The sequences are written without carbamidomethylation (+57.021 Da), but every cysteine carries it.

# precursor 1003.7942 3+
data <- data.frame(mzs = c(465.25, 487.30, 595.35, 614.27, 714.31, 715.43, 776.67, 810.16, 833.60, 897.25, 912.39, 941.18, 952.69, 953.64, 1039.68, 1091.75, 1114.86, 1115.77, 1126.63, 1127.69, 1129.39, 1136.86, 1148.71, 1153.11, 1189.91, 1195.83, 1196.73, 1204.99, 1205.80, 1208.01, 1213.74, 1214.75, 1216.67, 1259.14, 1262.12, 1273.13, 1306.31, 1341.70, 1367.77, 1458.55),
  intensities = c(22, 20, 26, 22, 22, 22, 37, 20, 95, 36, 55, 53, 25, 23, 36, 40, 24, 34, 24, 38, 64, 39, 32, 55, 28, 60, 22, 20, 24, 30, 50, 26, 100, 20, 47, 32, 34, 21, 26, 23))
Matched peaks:
mz,ion
595.35,y5
952.69,y8
1039.68,y9
1126.63,y10
1213.74,y11
1341.70,y12
776.67,y14++
833.60,y15++
941.18,y17++
1136.86,y20++
1273.13,y22++
465.25,b4
1129.39,b9
1458.55,b12
1208.01,b21++
1306.31,b23-H2O++
1216.67,b10 or y21++
1214.75,y11 isotope
Match: (fo)-GSEYLCYDLSQNPIQSSSDEITLSFK (prob. 20%); alternatively GS(fo)EYLCYDLSQNPIQSSSDEITLSFK (prob. 15%)
Measured neutral mass: 3008.361 Da

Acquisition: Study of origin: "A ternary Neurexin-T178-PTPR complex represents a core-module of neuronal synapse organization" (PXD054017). Organisms in this study: Mus musculus and Rattus norvegicus. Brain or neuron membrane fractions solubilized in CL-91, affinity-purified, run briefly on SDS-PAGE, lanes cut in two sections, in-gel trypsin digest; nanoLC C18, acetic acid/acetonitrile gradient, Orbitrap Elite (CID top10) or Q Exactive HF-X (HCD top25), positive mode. The digesting enzyme was trypsin. Precursor fragmentation: CID. Fragment m/z values are accurate only to about 0.5.